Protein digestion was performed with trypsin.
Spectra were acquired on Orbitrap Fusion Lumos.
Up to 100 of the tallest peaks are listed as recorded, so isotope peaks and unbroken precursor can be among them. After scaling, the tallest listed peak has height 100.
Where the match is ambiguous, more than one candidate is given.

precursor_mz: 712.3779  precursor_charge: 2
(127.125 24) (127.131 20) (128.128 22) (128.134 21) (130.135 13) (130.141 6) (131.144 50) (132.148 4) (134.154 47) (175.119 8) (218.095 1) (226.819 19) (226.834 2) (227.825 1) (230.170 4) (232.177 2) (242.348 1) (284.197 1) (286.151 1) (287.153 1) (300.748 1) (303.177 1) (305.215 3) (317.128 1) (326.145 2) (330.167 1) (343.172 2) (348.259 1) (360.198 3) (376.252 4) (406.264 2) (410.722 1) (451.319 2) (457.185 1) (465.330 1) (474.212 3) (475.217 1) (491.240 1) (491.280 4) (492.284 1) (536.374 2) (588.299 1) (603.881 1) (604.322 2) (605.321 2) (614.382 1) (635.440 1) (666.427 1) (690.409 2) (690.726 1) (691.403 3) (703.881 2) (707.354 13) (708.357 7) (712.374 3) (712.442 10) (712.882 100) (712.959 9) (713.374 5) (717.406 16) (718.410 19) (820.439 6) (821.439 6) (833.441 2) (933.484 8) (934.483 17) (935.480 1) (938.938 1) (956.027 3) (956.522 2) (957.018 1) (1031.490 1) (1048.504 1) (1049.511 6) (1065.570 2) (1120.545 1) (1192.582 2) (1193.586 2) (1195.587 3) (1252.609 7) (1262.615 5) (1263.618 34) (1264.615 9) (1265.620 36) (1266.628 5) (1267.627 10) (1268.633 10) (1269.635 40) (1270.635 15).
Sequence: [+304.2071]-ADTDILMGQR
Est. probability: 0.99
Also possible: -
Modifications: a TMTpro tag on the N-terminus; Chemical formula: C53[13C]7H103N15[15N]2O20S; Theoretical neutral mass: 1422.7462 Da; Matched intensity: 42%; Bond coverage: 8 of 9; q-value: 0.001; Stretches of unproven order: T3-D4
Peak identities: 175.12 y1 +R; 303.18 y2 +Q; 360.20 y3 +G; 491.24 y4 +M; 604.32 y5 +L; 717.41 y6 +I; 933.48 y8 +TD; 1048.50 y9 +D; 376.25 b1 +[+304.2071]-A; 491.28 b2 +D; 707.35 b4 +TD; 820.44 b5 +I; 286.15 y2-NH3; 343.17 y3-NH3; 474.21 y4-NH3; 1031.49 y9-NH3; 348.26 a1; 317.13 int(MGQ); 330.17 int(TDI); 305.22 tag ion; 127.13 reporter; 127.13 reporter; 128.13 reporter; 128.13 reporter; 130.14 reporter; 130.14 reporter; 131.14 reporter; 132.15 reporter; 134.15 reporter; 475.22 y4-NH3 13C; 492.28 b2 13C; 708.36 b4 13C; 821.44 b5 13C